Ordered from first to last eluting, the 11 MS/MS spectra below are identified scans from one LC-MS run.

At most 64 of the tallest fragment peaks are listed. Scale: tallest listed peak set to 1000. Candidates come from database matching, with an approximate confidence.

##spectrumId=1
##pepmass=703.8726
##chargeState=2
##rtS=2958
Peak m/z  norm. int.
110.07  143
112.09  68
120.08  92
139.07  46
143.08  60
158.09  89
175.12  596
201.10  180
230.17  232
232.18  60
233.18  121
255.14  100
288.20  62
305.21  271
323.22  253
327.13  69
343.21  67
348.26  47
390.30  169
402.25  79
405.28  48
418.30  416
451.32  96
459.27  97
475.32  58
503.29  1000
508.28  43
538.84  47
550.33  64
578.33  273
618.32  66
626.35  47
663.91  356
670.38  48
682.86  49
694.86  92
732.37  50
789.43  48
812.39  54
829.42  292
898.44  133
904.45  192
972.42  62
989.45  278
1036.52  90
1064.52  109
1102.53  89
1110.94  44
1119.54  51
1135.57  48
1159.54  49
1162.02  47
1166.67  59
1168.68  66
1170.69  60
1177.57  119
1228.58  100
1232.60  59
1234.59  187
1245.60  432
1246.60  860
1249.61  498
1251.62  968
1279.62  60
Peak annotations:
175.12,y1
288.20,y2
402.25,y4
503.29,y5
618.32,y6
732.37,y7
829.42,y8
989.45,y9
418.30,b1
578.33,b2
789.43,b4
904.45,b5
1119.54,b8
158.09,y1-17
812.39,y8-17
972.42,y9-17
390.30,a1
550.33,a2
694.86,precursor-18(2+)
327.13,int. PND
112.09,imm R-17
305.21,cleaved tag
ID: (tmtpro)-IC(cam)PNDTGGLR [confident]
Cleavages seen: 8 of 9

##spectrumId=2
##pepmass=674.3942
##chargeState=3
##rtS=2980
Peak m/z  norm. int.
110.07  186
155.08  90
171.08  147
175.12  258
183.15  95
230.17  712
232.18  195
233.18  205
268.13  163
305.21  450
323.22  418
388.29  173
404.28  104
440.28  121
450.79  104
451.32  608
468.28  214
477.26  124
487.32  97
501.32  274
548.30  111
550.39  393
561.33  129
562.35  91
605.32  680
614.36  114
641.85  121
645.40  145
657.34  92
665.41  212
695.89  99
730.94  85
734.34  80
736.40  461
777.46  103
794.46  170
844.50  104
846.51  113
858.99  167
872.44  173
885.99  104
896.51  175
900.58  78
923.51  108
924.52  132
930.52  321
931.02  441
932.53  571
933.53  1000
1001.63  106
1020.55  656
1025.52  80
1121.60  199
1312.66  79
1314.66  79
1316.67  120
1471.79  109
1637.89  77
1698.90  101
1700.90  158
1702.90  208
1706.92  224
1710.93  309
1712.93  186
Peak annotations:
451.32,y1
550.39,y2
665.41,y3
794.46,y4
1020.55,y6
1121.60,y7
777.46,y8(2+)
468.28,b1
900.58,b2
450.79,b2(2+)
1001.63,b3
501.32,b3(2+)
614.36,b5(2+)
1471.79,b7
736.40,b7(2+)
440.28,a1
305.21,cleaved tag
ID: (tmtpro)-YK(tmtpro)TPEEDVK(tmtpro) [confident]
Cleavages seen: 7 of 8

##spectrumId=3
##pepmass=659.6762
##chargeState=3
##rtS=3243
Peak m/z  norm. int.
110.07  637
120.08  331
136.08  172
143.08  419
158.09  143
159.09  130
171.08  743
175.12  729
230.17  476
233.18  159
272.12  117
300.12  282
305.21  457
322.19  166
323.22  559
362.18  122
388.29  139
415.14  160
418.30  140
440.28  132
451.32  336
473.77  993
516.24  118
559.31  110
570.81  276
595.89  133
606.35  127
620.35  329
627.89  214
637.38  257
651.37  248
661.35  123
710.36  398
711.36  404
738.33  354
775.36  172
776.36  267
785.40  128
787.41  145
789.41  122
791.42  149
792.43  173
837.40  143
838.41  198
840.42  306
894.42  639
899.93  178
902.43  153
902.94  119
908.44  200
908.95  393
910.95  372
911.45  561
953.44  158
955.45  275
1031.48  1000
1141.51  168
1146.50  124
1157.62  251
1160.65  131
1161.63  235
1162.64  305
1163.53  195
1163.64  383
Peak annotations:
175.12,y1
738.33,y6
837.40,y7
894.42,y8
1031.48,y9
516.24,y9(2+)
1146.50,y10
473.77,b5(2+)
570.81,b7(2+)
620.35,b8(2+)
158.09,y1-17
362.18,y3-17
110.07,imm H
120.08,imm F
159.09,imm W
305.21,cleaved tag
ID: (tmtpro)-RLWADHGVQAC(cam)FGR [fairly confident]
Cleavages seen: 6 of 13

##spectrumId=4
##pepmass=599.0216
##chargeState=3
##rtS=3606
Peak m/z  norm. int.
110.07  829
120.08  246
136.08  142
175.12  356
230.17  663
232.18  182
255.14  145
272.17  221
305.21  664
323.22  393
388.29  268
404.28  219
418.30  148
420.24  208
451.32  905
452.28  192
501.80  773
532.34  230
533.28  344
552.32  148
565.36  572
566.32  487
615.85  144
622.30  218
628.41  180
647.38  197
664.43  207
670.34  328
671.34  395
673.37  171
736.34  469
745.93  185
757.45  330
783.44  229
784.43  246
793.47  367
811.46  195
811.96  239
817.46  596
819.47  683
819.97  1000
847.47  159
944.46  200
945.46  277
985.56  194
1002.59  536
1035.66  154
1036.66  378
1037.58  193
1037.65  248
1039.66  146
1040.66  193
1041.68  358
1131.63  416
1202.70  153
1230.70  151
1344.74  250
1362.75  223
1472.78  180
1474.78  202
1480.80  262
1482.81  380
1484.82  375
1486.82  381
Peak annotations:
451.32,y1
565.36,y2
664.43,y3
793.47,y4
418.30,b1
323.22,b3(2+)
1002.59,b6
501.80,b6(2+)
1131.63,b7
566.32,b7(2+)
1230.70,b8
615.85,b8(2+)
1344.74,b9
628.41,b3-17
757.45,b4-17
985.56,b6-17
1202.70,a8
305.21,cleaved tag
ID: (tmtpro)-LRAELDEVNK(tmtpro) [confident]
Cleavages seen: 6 of 9

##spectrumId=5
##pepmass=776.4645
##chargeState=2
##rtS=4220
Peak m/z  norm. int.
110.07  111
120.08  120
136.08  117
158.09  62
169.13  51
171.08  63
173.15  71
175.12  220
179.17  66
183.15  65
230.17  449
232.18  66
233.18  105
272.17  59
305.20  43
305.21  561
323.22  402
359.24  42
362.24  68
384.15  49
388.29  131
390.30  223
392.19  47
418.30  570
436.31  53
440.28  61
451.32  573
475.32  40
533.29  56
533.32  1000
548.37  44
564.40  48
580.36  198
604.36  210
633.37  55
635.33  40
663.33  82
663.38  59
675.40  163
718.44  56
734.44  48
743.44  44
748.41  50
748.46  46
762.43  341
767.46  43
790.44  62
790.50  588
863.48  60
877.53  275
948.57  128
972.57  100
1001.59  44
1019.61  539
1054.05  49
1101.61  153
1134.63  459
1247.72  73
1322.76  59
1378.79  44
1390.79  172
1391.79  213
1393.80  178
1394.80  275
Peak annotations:
451.32,y1
580.36,y2
790.50,y4
877.53,y5
948.57,y6
1019.61,y7
1134.63,y8
418.30,b1
533.32,b2
604.36,b3
675.40,b4
762.43,b5
972.57,b7
1101.61,b8
1001.59,y7-18
390.30,a1
734.44,a5
767.46,precursor-18(2+)
305.21,cleaved tag
ID: (tmtpro)-IDAASPLEK(tmtpro) [confident]
Cleavages seen: 7 of 8

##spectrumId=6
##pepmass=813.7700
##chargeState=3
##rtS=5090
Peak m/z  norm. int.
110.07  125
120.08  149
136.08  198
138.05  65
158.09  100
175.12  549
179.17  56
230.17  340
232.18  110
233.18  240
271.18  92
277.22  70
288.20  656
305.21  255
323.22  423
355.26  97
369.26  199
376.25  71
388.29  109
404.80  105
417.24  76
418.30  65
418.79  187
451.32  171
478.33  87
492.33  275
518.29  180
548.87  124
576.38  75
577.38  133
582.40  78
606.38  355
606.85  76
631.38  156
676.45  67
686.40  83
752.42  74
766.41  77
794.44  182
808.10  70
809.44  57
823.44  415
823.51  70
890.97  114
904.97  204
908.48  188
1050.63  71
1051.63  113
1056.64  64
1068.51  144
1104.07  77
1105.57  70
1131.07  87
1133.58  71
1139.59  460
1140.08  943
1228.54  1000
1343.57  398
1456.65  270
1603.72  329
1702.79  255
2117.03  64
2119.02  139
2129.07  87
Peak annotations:
175.12,y1
288.20,y2
417.24,y3
518.29,y4
631.38,y5
794.44,y6
908.48,y7
1068.51,y8
1228.54,y9
1343.57,y10
1456.65,y11
1603.72,y12
1702.79,y13
369.26,b1(2+)
418.79,b2(2+)
492.33,b3(2+)
548.87,b4(2+)
606.38,b5(2+)
686.40,b6(2+)
766.41,b7(2+)
823.44,b8(2+)
904.97,b9(2+)
158.09,y1-17
271.18,y2-17
808.10,precursor-17(3+)
120.08,imm F
136.08,imm Y
305.21,cleaved tag
ID: (tmtpro)-K(tmtpro)VFLDC(cam)C(cam)NYITELR [confident]
Cleavages seen: 13 of 13

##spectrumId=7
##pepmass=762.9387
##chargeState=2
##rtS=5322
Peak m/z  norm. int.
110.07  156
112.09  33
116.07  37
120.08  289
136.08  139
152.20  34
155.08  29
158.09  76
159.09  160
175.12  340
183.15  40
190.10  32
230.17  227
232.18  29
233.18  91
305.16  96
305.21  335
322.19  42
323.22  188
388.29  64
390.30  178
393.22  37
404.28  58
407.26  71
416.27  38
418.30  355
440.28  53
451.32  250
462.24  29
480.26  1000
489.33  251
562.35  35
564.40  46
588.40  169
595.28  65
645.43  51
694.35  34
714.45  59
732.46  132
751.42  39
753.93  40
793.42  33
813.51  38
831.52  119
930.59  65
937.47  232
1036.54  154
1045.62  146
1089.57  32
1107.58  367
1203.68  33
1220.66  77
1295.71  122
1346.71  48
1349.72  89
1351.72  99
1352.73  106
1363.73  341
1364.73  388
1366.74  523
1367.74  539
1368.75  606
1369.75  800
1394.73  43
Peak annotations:
175.12,y1
322.19,y2
393.22,y3
480.26,y4
595.28,y5
694.35,y6
793.42,y7
937.47,y9
1036.54,y10
1107.58,y11
418.30,b1
489.33,b2
588.40,b3
645.43,b4
732.46,b5
831.52,b6
930.59,b7
1045.62,b8
1203.68,b10
158.09,y1-17
305.16,y2-17
462.24,y4-18
1089.57,y11-18
714.45,b5-18
813.51,b6-18
390.30,a1
753.93,precursor-18(2+)
112.09,imm R-17
120.08,imm F
305.21,cleaved tag
ID: (tmtpro)-LAVGSVVDSAFR [confident]
Cleavages seen: 11 of 11

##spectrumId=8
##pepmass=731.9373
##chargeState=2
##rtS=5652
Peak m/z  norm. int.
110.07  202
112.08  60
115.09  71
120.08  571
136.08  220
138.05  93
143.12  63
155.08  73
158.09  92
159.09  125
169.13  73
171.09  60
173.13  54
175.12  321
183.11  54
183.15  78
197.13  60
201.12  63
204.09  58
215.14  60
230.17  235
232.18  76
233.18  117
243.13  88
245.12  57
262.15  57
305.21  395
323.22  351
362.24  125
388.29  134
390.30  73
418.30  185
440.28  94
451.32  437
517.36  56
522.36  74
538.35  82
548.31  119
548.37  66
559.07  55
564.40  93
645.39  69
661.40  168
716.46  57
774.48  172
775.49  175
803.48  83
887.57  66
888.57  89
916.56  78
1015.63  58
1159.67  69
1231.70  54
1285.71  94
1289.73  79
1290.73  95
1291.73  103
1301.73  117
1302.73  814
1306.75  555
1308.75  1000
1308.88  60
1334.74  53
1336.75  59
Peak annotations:
175.12,y1
262.15,y2
362.24,b1
548.31,b2
661.40,b3
774.48,b4
887.57,b5
1015.63,b6
158.09,y1-17
245.12,y2-17
159.09,imm W
305.21,cleaved tag
ID: (tmtpro)-GWLLLQVSSR [fairly confident]
Cleavages seen: 8 of 9

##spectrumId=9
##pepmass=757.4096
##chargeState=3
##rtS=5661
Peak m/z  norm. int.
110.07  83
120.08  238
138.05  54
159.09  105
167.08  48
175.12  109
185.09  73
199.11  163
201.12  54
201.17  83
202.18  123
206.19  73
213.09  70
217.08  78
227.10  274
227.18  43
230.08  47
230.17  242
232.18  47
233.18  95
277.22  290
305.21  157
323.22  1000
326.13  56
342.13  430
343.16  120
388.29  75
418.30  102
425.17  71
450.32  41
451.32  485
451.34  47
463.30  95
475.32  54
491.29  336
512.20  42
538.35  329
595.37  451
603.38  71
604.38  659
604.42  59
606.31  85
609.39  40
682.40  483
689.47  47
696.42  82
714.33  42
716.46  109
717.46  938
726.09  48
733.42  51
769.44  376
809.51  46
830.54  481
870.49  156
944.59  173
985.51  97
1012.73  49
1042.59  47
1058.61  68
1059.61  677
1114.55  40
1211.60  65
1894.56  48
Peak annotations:
451.32,y1
538.35,y2
595.37,y3
682.40,y4
769.44,y5
870.49,y6
985.51,y7
1114.55,y8
1211.60,y9
606.31,y9(2+)
491.29,b1
604.38,b2
717.46,b3
830.54,b4
944.59,b5
1059.61,b6
1042.59,b6-17
463.30,a1
689.47,a3
185.09,int. DP-28
199.11,int. PE-28
213.09,int. DP
217.08,int. DT
227.10,int. PE
227.18,int. LL
230.08,int. ND
342.13,int. DPE
343.16,int. LND
159.09,imm W
305.21,cleaved tag
ID: (tmtpro)-WLLLNDPEDTSSGSK(tmtpro) [confident]
Cleavages seen: 14 of 14

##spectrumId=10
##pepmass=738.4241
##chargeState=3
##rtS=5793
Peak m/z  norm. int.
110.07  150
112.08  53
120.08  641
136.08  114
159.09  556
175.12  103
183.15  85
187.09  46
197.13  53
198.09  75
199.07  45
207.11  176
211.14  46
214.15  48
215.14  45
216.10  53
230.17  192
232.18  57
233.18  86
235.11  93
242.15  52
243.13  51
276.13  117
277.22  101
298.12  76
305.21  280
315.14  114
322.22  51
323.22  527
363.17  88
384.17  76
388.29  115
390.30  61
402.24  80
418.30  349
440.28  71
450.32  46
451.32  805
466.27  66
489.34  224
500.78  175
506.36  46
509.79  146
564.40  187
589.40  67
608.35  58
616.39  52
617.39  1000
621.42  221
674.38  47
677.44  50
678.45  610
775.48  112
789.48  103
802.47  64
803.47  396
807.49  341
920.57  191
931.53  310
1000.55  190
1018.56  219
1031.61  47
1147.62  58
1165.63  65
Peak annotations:
451.32,y1
564.40,y2
621.42,y3
678.45,y4
807.49,y5
920.57,y6
418.30,b1
489.34,b2
617.39,b3
803.47,b4
931.53,b5
1018.56,b6
1165.63,b7
789.48,y5-18
1031.61,y7-17
1000.55,b6-18
1147.62,b7-18
390.30,a1
589.40,a3
775.48,a4
198.09,int. QS-18
207.11,int. SF-28
214.15,int. QL-28
215.14,int. LE-28
216.10,int. QS
235.11,int. SF
242.15,int. QL
243.13,int. LE
276.13,int. FQ
315.14,int. QW
363.17,int. QSF
120.08,imm F
159.09,imm W
305.21,cleaved tag
ID: (tmtpro)-IAQWQSFQLEGGLK(tmtpro) [confident]
Cleavages seen: 13 of 13

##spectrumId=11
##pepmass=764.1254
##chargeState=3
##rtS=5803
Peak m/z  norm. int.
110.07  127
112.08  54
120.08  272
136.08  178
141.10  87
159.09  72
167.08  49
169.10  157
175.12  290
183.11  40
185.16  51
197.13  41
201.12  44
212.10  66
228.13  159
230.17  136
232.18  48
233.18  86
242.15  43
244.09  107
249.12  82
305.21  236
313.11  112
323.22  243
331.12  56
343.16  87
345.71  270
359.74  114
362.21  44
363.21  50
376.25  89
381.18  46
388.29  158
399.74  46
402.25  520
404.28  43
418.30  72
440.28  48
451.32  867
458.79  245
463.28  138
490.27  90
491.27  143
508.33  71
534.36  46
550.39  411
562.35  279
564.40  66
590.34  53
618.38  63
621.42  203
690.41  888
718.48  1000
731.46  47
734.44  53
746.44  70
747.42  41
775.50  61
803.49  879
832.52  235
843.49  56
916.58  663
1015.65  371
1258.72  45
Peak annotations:
451.32,y1
550.39,y2
621.42,y3
718.48,y4
359.74,y4(2+)
832.52,y5
376.25,b1
463.28,b2
562.35,b3
690.41,b4
803.49,b5
916.58,b6
1015.65,b7
1258.72,b9
534.36,a3
775.50,a5
141.10,int. PA-28
169.10,int. PA
183.11,int. SL-18
201.12,int. SL
212.10,int. NP
228.13,int. VQ
242.15,int. QL
244.09,int. QD
313.11,int. QDS-18
331.12,int. QDS
343.16,int. VQD
305.21,cleaved tag
ID: (tmtpro)-ASVQLLVQDSLNPAVK(tmtpro) [confident]
Cleavages seen: 13 of 15

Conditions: Sample origin: Homo sapiens. Proteolysis was carried out with trypsin. Instrument: Orbitrap Exploris 480, HCD.